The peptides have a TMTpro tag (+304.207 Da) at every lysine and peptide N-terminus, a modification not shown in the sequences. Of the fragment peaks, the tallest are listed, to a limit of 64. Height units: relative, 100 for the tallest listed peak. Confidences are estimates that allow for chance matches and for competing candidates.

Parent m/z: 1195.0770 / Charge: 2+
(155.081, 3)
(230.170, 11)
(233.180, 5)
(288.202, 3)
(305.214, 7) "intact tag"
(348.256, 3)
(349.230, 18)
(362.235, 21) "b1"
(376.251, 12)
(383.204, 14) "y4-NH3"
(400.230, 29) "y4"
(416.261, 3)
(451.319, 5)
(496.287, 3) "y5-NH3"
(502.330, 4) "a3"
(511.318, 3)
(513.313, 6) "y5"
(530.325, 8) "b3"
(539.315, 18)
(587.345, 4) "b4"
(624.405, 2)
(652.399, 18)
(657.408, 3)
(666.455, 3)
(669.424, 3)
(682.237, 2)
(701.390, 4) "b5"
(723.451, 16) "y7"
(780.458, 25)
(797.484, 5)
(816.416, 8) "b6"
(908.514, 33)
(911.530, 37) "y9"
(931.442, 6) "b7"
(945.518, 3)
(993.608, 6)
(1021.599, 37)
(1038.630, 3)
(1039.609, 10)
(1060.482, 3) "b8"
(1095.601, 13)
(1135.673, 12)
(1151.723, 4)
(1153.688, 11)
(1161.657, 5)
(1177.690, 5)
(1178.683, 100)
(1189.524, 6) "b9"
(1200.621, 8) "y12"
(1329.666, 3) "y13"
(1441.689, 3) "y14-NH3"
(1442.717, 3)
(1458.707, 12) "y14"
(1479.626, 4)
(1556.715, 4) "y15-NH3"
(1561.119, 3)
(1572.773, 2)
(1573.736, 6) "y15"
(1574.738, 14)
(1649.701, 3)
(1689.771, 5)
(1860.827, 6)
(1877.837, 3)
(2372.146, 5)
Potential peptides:
#1 GPAGNDDEESSDSTPLLPGAR (99%)
Formula: C92[13C]7H158N26[15N]2O40 | Calculated monoisotopic mass: 2388.1366 Da | Matched intensity: 33% | Cleavages seen: 12 of 20 | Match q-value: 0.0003 | Protein match: Sialin (Slc17a5, Q8BN82) | Precursor neutral mass: 2388.139 Da | Residues whose order the peaks leave open: P2-A3, S10-D12, S13-T14, P15-L16, P18-R21

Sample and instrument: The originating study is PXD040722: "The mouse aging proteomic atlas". This one is from Mus musculus. Experimental condition: strain: C57BL/6J; genotype: wild type; mixed in run: ages 6, 15, 24 and 30 months. The enzyme used for digestion was trypsin. The instrument in this experiment was Orbitrap Fusion Lumos.